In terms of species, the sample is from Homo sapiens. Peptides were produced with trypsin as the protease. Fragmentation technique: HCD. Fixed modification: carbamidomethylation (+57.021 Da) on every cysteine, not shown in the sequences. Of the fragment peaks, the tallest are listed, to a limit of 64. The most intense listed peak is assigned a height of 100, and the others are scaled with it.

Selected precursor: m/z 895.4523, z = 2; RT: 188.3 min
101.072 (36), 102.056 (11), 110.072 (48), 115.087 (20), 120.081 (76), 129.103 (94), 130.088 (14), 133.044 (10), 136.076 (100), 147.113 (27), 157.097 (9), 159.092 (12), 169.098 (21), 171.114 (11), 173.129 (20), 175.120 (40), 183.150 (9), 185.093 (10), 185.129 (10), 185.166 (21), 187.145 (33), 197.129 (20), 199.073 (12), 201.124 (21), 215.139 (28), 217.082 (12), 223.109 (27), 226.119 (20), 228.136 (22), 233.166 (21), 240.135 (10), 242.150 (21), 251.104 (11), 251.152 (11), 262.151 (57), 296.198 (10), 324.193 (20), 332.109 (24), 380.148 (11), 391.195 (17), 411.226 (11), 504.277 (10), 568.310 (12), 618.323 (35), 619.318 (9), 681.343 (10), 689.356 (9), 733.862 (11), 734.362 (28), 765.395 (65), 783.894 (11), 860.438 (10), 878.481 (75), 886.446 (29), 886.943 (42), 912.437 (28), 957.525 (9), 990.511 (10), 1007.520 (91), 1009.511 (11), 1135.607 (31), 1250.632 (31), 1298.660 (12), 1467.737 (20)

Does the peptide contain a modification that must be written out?
Yes. On the peptide: cyclisation to pyroglutamate on the N-terminus.

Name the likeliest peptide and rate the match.
[-17.0265]-QIVSEDKELFNLESR
Match confidence: 99%
Other contenders: -

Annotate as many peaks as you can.
175.12 [y1] | 262.15 [y2] | 391.20 [y3] | 504.28 [y4] | 618.32 [y5] | 765.40 [y6] | 878.48 [y7] | 1007.52 [y8] | 1135.61 [y9] | 568.31 [y9²⁺] | 1250.63 [y10] | 733.86 [y12²⁺] | 324.19 [b3] | 411.23 [b4] | 912.44 [b8] | 681.34 [y11-H2O²⁺] | 197.13 [a2] | 296.20 [a3] | 886.45 [precursor-H2O²⁺] | 886.94 [precursor-NH3²⁺] | 199.07 [internal-SE-H2O] | 217.08 [internal-SE] | 228.14 [internal-NL] | 332.11 [internal-SED] | 101.07 [immonium Q] | 102.06 [immonium E] | 120.08 [immonium F]

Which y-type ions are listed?
y1, y2, y3, y4, y5, y6, y7, y8, y9, y10 and y12.

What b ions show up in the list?
b3, b4 and b8.

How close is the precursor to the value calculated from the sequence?
The calculated m/z equals 895.4520; accordingly, the error equals +0.4 ppm.